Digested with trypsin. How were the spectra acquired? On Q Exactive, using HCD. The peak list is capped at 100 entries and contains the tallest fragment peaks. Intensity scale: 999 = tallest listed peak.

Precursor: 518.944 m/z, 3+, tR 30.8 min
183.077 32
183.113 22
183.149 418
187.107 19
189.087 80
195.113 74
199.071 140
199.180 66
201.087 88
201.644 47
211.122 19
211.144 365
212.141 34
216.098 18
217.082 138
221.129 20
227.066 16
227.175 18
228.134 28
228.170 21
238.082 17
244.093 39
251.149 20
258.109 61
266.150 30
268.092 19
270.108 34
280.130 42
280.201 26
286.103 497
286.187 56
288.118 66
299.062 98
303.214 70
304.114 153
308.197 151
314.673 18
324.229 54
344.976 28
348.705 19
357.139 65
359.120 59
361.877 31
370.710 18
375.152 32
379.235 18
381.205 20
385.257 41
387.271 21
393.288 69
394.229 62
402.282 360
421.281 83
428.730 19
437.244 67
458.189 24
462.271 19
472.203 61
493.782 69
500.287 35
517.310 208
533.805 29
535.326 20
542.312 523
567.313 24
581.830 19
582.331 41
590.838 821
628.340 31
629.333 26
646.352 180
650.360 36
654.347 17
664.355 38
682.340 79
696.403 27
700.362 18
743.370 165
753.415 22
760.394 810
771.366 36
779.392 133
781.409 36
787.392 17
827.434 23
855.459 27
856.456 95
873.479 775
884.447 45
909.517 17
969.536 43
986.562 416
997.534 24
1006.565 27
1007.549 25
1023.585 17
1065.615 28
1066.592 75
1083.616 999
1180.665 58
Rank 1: IIM[Oxidation]KEEIIPC[Carbamidomethyl]HR (0.80)
Neutral mass: 1553.810 Da
Ions assigned:
472.203,y3
682.340,y5
227.175,b2
760.394,b6
873.479,b7
437.244,b7++
986.562,b8
493.782,b8++
1083.616,b9
542.312,b9++
743.370,b6-NH3
855.459,b7-H2O
856.456,b7-NH3
428.730,b7-NH3++
969.536,b8-NH3
1065.615,b9-H2O
1066.592,b9-NH3
533.805,b9-NH3++
199.180,a2
183.149,internal IP-CO
211.144,internal IP
324.229,internal IIP